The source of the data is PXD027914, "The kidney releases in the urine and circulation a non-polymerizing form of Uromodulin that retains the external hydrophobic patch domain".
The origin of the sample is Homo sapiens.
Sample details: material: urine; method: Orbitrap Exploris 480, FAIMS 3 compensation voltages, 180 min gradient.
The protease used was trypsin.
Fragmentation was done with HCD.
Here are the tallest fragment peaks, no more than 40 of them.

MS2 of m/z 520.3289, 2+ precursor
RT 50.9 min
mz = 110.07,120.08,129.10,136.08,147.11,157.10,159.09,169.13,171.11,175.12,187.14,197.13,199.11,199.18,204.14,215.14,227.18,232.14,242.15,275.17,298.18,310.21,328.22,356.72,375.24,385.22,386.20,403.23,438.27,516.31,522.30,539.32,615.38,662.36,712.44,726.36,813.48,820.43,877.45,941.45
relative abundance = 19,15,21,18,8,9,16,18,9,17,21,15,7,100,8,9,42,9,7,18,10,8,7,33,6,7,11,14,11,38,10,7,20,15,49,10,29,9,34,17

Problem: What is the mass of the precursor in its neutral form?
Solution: Mass (neutral) 1038.643 Da, computed as (m/z − 1.00728) × 2.

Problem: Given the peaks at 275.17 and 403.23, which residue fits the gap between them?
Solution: The gap is 128.06, which matches glutamine (Q), residue mass 128.06.

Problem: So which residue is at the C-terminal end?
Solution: Lysine (K)

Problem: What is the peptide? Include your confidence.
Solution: LITPVLQAGK
Certainty: firm

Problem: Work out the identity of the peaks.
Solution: 147.11: y1; 204.14: y2; 275.17: y3; 403.23: y4; 516.31: y5; 615.38: y6; 712.44: y7; 356.72: y7++; 813.48: y8; 227.18: b2; 328.22: b3; 129.10: y1-H2O; 385.22: y4-H2O; 386.20: y4-NH3; 310.21: b3-H2O; 199.18: a2; 169.13: internal PV-CO; 171.11: internal TP-CO; 187.14: internal IT-CO; 197.13: internal PV; 199.11: internal TP; 215.14: internal IT; 242.15: internal LQ; 298.18: internal TPV; 438.27: internal PVLQ

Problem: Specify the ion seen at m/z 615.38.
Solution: That peak, m/z 615.38, is y6: the last 6 residues (VLQAGK), charge 1+.

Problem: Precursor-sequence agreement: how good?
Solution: The theoretical value, m/z 520.3291, yields a relative error of -0.5 ppm.

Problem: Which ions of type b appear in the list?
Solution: b2 and b3.